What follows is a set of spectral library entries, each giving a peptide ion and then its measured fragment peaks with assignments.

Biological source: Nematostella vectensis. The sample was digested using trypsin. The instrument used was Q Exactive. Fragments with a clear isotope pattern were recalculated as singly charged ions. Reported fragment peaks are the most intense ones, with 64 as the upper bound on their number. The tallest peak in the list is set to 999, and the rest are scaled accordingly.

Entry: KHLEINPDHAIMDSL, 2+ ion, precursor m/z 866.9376
120.081, 174;
126.055, 526;
129.102, 553;
133.043, 113;
136.076, 457;
138.055, 967;
147.112, 66;
168.066, 335;
175.119, 109;
185.129, 115;
186.075, 198;
204.087, 647;
223.155, 115;
227.102, 67;
231.124, 482;
232.109, 203;
248.161, 217;
251.103, 87;
251.150, 188;
253.118, 68;
260.106, 133;
266.161, 200 "b2+";
293.113, 100;
320.160, 182;
331.145, 112;
362.135, 333;
379.246, 138 "b3+";
380.145, 453;
391.197, 125;
406.165, 74;
433.172, 321;
451.182, 261;
464.193, 81 "int NPDH";
478.738, 94;
508.289, 68 "b4+";
581.244, 118;
620.843, 69;
693.829, 135;
699.276, 116;
700.364, 162 "b12++";
703.327, 67;
735.415, 178 "b6+";
786.385, 70 "y7+";
803.395, 66;
838.391, 230;
858.431, 116 "prec-NH3++";
927.923, 109;
947.497, 226 "b8+";
977.955, 130;
1001.453, 116;
1027.494, 352;
1058.470, 314;
1084.556, 354 "b9+";
1127.594, 108 "a10+";
1140.576, 169;
1155.589, 999 "b10+";
1268.672, 488 "b11+";
1284.568, 315;
1467.711, 173 "y13+";
1514.737, 399 "b13+";
1602.777, 82;
1734.868, 579;
1871.869, 845;
2074.943, 912
Confidence: confident, 99%